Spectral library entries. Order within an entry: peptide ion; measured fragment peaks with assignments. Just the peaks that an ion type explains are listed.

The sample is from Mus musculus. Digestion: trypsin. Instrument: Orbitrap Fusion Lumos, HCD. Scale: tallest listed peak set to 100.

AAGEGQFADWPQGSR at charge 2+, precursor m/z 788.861
- (120.081,15%) (immonium F)
- (143.082,10%) (b2)
- (175.119,36%) (y1)
- (200.103,16%) (b3)
- (244.093,21%) (internal GEG)
- (258.109,11%) (internal AGE)
- (319.173,14%) (y3)
- (329.145,9%) (b4)
- (544.284,94%) (y5)
- (730.362,100%) (y6)
- (845.387,41%) (y7)
- (916.422,48%) (y8)
- (1063.498,61%) (y9)
- (1191.565,12%) (y10)
- (1248.572,34%) (y11)
ID confidence: high